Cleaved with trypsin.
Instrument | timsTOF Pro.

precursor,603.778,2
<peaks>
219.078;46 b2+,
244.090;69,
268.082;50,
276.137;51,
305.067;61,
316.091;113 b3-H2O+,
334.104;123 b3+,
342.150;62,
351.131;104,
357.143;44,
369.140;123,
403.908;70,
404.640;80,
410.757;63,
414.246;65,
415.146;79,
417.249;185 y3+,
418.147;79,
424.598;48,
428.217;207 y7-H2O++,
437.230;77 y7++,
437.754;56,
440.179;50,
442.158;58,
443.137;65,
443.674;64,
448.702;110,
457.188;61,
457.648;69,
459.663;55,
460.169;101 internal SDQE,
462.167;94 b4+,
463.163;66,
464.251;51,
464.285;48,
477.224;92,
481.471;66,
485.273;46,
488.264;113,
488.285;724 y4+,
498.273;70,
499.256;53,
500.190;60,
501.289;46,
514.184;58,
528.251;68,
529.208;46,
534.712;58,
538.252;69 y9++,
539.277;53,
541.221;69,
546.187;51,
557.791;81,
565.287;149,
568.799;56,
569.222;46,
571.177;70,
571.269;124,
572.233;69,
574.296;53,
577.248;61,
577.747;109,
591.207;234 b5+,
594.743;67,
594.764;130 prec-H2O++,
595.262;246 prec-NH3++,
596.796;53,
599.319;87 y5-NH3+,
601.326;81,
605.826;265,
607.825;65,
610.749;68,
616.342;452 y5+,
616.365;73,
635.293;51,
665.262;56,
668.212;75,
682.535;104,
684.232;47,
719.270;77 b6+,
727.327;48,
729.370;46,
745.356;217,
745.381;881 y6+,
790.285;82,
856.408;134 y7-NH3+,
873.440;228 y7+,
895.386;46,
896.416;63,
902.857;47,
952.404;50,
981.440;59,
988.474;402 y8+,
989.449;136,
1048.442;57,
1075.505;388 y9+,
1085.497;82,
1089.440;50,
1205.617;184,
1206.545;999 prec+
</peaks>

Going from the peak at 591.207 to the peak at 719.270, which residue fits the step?
Taking the difference yields 128.063, in agreement with glutamine (Q), residue mass 128.059.

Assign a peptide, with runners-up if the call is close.
MSDQEQAEIR
Confidence in the match: very strong, 99%
Competing matches: n/a

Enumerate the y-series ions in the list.
y3, y4, y5, y6, y7, y8 and y9.